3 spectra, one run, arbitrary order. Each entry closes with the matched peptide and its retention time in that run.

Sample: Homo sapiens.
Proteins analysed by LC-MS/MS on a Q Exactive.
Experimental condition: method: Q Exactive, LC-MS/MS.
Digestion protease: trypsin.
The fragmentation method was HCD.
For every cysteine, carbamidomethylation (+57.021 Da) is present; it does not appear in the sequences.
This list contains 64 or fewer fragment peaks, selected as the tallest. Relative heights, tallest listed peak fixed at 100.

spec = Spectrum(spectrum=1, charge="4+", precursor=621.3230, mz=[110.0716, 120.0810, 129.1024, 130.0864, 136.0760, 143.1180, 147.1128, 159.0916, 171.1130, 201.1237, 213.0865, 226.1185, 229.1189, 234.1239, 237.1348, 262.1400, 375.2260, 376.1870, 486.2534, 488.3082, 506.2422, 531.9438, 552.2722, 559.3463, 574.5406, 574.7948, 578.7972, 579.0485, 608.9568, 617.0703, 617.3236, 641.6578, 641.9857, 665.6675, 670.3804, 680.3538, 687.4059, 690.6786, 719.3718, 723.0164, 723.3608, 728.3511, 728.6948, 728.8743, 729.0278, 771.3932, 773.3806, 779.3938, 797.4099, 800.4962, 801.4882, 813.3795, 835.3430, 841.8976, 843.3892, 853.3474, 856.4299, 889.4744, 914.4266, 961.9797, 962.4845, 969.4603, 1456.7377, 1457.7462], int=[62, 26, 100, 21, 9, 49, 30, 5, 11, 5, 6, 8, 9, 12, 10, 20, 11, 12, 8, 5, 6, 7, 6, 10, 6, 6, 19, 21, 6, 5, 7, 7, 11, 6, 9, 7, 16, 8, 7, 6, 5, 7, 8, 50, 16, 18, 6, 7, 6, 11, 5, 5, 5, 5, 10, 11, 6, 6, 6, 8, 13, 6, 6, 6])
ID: AVKNFTEVHPDYGSHIQALLDK
Match confidence: 0.99
Labelled peaks: 110.0716 = imm(H), 120.0810 = imm(F), 129.1024 = y1-H2O, 130.0864 = y1-NH3, 136.0760 = imm(Y), 143.1180 = a2, 147.1128 = y1, 171.1130 = b2, 201.1237 = int. EV-CO, 213.0865 = int. PD, 229.1189 = int. EV, 237.1348 = int. VH, 262.1400 = y2, 375.2260 = y3, 486.2534 = y13 3+, 488.3082 = y4, 531.9438 = y14 3+, 559.3463 = y5, 578.7972 = y20 4+, 579.0485 = y20 4+ isotope, 617.0703 = precursor-NH3 4+, 617.3236 = precursor-NH3 4+ isotope, 641.6578 = y17 3+, 641.9857 = b17 3+, 665.6675 = b18 3+, 670.3804 = y6-NH3, 680.3538 = y12 2+, 687.4059 = y6, 690.6786 = y18 3+, 728.6948 = y19 3+, 728.8743 = y13 2+, 729.0278 = y19 3+ isotope, 771.3932 = y20 3+, 773.3806 = b14 2+, 779.3938 = b21 3+, 797.4099 = y14 2+, 800.4962 = y7, 841.8976 = b15 2+, 889.4744 = b8, 961.9797 = y17 2+, 962.4845 = b17 2+, 1456.7377 = y13, 1457.7462 = y13 isotope
tR = 129.1 min

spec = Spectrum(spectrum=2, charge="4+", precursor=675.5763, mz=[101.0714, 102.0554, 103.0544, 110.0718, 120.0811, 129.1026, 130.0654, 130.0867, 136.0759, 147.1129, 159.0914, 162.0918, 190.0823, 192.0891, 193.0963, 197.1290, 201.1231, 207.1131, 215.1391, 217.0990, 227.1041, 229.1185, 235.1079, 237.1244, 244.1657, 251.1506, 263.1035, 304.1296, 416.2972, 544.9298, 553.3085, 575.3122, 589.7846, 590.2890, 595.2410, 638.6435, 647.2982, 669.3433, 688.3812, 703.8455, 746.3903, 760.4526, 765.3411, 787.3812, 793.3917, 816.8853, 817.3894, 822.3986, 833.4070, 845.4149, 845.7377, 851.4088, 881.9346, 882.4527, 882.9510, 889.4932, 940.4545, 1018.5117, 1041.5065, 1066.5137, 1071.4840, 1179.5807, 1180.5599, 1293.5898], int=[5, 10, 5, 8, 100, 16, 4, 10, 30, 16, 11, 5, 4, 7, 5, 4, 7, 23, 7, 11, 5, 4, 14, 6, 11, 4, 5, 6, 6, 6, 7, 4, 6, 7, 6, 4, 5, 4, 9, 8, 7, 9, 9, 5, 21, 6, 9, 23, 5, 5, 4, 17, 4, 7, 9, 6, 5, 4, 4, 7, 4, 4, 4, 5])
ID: FSSPYRIESPELDCEEGWTRLK
Match confidence: 0.99
Labelled peaks: 102.0554 = imm(E), 120.0811 = imm(F), 129.1026 = y1-H2O, 130.0867 = y1-NH3, 136.0759 = imm(Y), 147.1129 = y1, 159.0914 = imm(W), 201.1231 = int. LD-CO, 207.1131 = a2, 217.0990 = b2-H2O, 227.1041 = int. PE, 229.1185 = int. LD, 235.1079 = b2, 304.1296 = b3-H2O, 416.2972 = y3, 544.9298 = y13 3+, 589.7846 = y9 2+, 590.2890 = y9 2+ isotope, 647.2982 = b11 2+, 703.8455 = b12 2+, 760.4526 = y6, 793.3917 = y19 3+, 816.8853 = y13 2+, 817.3894 = y13 2+ isotope, 822.3986 = y20 3+, 851.4088 = y21 3+, 889.4932 = y7, 1018.5117 = y8, 1180.5599 = y19-H2O 2+, 1293.5898 = b11
tR = 145.8 min

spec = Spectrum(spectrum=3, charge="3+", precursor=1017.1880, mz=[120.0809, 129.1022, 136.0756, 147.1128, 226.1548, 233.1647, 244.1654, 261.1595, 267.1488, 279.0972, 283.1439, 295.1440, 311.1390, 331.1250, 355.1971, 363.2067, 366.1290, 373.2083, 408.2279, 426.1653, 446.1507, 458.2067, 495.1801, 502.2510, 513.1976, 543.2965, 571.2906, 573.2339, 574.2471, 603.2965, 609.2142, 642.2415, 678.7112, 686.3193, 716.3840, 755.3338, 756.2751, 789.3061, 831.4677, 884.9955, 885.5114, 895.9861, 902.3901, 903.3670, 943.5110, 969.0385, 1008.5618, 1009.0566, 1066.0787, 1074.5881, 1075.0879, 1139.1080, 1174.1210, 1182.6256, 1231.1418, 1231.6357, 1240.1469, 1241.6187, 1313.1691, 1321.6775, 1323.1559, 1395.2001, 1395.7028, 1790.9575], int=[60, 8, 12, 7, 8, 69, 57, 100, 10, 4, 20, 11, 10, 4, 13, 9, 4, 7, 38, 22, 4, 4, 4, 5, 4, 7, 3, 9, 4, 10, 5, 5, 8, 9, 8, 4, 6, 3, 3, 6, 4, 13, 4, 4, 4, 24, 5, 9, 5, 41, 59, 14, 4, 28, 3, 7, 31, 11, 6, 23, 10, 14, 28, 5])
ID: IFFYDSENPPASEVLRIQNILTEEPK
Match confidence: 0.99
Labelled peaks: 120.0809 = imm(F), 129.1022 = y1-H2O, 136.0756 = imm(Y), 147.1128 = y1, 226.1548 = y2-H2O, 233.1647 = a2, 244.1654 = y2, 261.1595 = b2, 267.1488 = int. FF-CO, 279.0972 = int. YD, 283.1439 = int. FY-CO, 295.1440 = int. FF, 311.1390 = int. FY, 331.1250 = int. SEN, 355.1971 = y3-H2O, 366.1290 = int. YDS, 373.2083 = y3, 408.2279 = b3, 426.1653 = int. FYD, 446.1507 = int. DSEN, 458.2067 = int. FFY, 502.2510 = y4, 513.1976 = int. FYDS, 543.2965 = a4, 571.2906 = b4, 573.2339 = int. FFYD, 603.2965 = y5, 686.3193 = b5, 716.3840 = y6, 755.3338 = b6-H2O, 884.9955 = y15 2+, 902.3901 = b7, 943.5110 = y8, 969.0385 = y17 2+, 1008.5618 = y18-H2O 2+, 1009.0566 = y18-NH3 2+, 1066.0787 = y19-NH3 2+, 1074.5881 = y19 2+, 1075.0879 = y19 2+ isotope, 1139.1080 = y20 2+, 1174.1210 = y21-NH3 2+, 1182.6256 = y21 2+, 1231.1418 = y22-H2O 2+, 1231.6357 = y22-H2O 2+ isotope, 1240.1469 = y22 2+, 1321.6775 = y23 2+, 1395.2001 = y24 2+, 1395.7028 = y24 2+ isotope
tR = 207.9 min